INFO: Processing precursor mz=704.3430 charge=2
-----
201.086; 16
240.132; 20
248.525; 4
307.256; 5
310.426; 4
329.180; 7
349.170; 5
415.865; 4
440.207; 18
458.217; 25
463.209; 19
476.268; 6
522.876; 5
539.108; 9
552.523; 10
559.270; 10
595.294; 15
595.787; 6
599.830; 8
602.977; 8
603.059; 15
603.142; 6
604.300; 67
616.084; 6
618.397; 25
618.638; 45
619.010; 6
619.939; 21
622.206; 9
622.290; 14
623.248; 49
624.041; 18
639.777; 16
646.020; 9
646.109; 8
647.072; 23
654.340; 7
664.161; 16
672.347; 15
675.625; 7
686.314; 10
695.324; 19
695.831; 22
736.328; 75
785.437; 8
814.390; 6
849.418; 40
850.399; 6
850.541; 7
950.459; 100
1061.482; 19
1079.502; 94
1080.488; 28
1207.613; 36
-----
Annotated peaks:
  349.17 y3 +SDK
  463.21 y4 +N
  623.25 y5 +C[+57.0215]
  736.33 y6 +L
  849.42 y7 +I
  950.46 y8 +T
  1079.50 y9 +E
  1207.61 y10 +K
  604.30 y10++
  201.09 b2 +AE
  329.18 b3 +K
  458.22 b4 +E
  559.27 b5 +T
  672.35 b6 +I
  785.44 b7 +L
  1061.48 y9-H2O
  595.29 y10-H2O++
  595.79 y10-NH3++
  440.21 b4-H2O
  654.34 b6-H2O
  622.29 b11-H2O++
  695.83 parent-NH3++
Candidate peptides:
  AEKETILC[+57.0215]NSDK (very high)
Calculated mass: 1406.6711 Da; Matched intensity: 63%; Source protein: Calsyntenin-2 (CLSTN2, Q9H4D0); Position in protein: 395-406; Taxon: Homo sapiens; Measured neutral mass: 1406.671 Da; Residues the ladder does not order: A1-E2, S10-K12

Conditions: Organism of origin: Homo sapiens. The study asks which proteins released by acute myeloid leukemia blasts, as soluble secretome or in extracellular vesicles such as exosomes, might mediate apoptosis resistance in the bone marrow microenvironment. This part holds Q Exactive runs of AML exosome preparations. Conditions of this sample: material: exosomes (extracellular vesicles) from AML blasts; clinical group: acute myeloid leukemia; method: LC-MS/MS, Q Exactive. The digestion used trypsin. Frag. method: HCD.